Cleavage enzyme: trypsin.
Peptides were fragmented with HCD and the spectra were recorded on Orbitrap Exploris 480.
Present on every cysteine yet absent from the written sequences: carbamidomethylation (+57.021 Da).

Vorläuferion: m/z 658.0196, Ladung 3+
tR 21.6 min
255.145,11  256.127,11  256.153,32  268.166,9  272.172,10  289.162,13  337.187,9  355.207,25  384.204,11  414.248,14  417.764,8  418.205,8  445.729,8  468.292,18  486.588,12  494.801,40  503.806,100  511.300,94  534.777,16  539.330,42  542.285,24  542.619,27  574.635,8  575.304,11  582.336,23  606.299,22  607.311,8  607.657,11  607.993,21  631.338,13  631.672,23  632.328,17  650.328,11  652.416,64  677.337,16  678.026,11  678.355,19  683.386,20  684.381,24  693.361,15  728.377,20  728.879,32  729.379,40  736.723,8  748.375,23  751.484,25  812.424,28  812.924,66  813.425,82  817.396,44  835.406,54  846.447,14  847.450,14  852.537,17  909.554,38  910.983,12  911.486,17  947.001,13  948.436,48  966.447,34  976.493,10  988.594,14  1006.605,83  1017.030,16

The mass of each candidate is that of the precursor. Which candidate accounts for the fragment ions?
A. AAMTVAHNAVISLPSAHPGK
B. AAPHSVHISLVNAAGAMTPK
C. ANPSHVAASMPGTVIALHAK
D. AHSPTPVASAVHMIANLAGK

The answer is ANPSHVAASMPGTVIALHAK, option C. A count of matched b and y ions gives 2 for A, 1 for B, 15 for C and 0 for D.

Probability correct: 99%
Ion assignments: {"a3": 255.145, "int PGT": 256.127, "y3": 355.207, "y8-18^2+": 417.764, "b9^2+": 418.205, "y4": 468.292, "y10-18^2+": 494.801, "y10^2+": 503.806, "y5": 539.330, "b6": 606.299, "y6": 652.416, "b7": 677.337, "b8": 748.375, "y7": 751.484, "b9-18": 817.396, "b9": 835.406, "y8": 852.537, "y9": 909.554, "b10-18": 948.436, "b10": 966.447, "y10-18": 988.594, "y10": 1006.605}